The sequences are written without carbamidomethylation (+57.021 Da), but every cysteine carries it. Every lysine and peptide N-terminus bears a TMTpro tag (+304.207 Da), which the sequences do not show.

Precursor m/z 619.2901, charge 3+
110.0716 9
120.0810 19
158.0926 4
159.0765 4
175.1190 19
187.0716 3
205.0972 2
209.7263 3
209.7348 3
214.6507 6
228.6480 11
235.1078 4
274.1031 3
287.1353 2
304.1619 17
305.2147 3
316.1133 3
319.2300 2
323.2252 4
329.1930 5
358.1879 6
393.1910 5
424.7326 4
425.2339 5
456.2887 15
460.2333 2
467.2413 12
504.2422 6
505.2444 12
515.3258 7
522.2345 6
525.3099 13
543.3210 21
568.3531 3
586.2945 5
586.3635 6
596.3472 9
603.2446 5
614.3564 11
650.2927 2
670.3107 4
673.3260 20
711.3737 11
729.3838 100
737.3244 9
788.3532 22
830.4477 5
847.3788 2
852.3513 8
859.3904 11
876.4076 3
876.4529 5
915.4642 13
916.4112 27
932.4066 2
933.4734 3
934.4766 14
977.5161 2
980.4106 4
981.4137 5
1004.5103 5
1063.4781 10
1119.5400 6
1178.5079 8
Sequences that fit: none found
Neutral mass: 1854.848 Da

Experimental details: The biological source of the sample is Python bivittatus. The digest was prepared with trypsin. The data come from Q Exactive HF-X. Processing: isotope clusters collapsed and converted to charge 1; other peaks left as measured.